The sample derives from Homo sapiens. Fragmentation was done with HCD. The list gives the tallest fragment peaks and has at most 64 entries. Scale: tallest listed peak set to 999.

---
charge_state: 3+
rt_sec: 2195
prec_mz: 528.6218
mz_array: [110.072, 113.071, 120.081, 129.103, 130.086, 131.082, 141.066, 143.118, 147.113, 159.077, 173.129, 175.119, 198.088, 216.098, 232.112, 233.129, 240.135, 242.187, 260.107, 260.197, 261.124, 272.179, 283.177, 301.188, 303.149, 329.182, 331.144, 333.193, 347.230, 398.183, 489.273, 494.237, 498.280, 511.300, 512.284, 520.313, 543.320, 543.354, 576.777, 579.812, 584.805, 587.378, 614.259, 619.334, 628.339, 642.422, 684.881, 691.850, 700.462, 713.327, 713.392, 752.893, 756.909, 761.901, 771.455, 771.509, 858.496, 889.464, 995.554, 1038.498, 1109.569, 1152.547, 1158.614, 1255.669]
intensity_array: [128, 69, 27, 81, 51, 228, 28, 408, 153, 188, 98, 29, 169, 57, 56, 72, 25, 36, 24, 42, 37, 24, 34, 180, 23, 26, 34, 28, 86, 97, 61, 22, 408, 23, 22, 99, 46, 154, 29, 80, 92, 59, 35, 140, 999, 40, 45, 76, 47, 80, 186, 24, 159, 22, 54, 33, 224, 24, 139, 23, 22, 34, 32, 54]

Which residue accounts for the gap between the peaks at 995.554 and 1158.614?
The distance between the peaks is 163.060, which fits the residue mass of tyrosine (Y), 163.063.

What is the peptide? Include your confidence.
{"ASGIPYHSEVPVSLK": "99%"}

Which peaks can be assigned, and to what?
m/z 147.11: y1
m/z 260.20: y2
m/z 347.23: y3
m/z 543.35: y5
m/z 272.18: y5(2+)
m/z 642.42: y6
m/z 771.46: y7
m/z 858.50: y8
m/z 995.55: y9
m/z 498.28: y9(2+)
m/z 1158.61: y10
m/z 579.81: y10(2+)
m/z 1255.67: y11
m/z 628.34: y11(2+)
m/z 684.88: y12(2+)
m/z 713.39: y13(2+)
m/z 756.91: y14(2+)
m/z 159.08: b2
m/z 216.10: b3
m/z 329.18: b4
m/z 129.10: y1-H2O
m/z 130.09: y1-NH3
m/z 242.19: y2-H2O
m/z 489.27: y9-H2O(2+)
m/z 619.33: y11-H2O(2+)
m/z 141.07: b2-H2O
m/z 198.09: b3-H2O
m/z 131.08: a2
m/z 301.19: a4
m/z 233.13: int. PY-CO
m/z 261.12: int. PY
m/z 398.18: int. PYH
m/z 614.26: int. PYHSE
m/z 713.33: int. PYHSEV
m/z 110.07: Imm-H

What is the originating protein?
Spectrin beta chain, non-erythrocytic 1 (SPTBN1, Q01082), residues 2244 to 2258.

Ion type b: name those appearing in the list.
b2, b3 and b4.

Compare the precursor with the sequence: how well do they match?
The computed m/z is 528.6191; the error is therefore +5.1 ppm.